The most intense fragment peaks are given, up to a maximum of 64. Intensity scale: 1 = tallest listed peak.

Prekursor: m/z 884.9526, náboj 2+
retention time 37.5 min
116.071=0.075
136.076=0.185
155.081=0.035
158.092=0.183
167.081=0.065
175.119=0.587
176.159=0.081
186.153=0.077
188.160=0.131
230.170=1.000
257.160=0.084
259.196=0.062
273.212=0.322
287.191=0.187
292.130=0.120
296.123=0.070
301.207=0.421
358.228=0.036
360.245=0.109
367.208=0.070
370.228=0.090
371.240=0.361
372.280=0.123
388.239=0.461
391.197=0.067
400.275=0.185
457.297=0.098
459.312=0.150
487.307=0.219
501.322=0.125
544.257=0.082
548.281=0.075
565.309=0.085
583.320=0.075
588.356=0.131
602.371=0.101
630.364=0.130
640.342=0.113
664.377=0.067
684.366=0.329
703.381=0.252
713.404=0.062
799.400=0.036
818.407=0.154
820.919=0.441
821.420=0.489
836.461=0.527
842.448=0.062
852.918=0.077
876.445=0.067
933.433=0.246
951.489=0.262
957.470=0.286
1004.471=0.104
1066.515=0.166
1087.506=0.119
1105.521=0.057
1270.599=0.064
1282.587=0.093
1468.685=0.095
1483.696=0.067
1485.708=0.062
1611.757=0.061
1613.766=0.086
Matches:
#1 (tmt)-ASVTDDDATVYQVR [confident, 99%]
Mods: a TMT 6/10/11-plex tag on the N-terminus; Formula: C72[13C]4H122N19[15N]O28; Intensity explained: 59%; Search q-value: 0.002; Protein match: Titin (Ttn, A2ASS6); Residues the ladder does not order: Y11-V13
Marked peaks:
  175.12 y1
  565.31 y4
  664.38 y5
  836.46 y7
  951.49 y8
  1066.52 y9
  1282.59 y11
  1468.69 y13
  301.21 b1
  388.24 b2
  487.31 b3
  588.36 b4
  703.38 b5
  818.41 b6
  933.43 b7
  1004.47 b8
  1105.52 b9
  158.09 y1-NH3
  257.16 y2-NH3
  548.28 y4-NH3
  370.23 b2-H2O
  1087.51 b9-H2O
  273.21 a1
  360.25 a2
  459.31 a3
  292.13 internal-YQ
  391.20 internal-VYQ
  136.08 imm(Y)
  230.17 intact tag

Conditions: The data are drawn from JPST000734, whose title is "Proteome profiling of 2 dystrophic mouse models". The biological source of the sample is Mus musculus. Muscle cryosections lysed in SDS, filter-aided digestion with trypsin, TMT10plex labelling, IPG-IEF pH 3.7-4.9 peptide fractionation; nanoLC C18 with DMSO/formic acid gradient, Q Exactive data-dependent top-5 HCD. Protein cleavage by trypsin. Mass spectrometer Q Exactive, fragmentation HCD.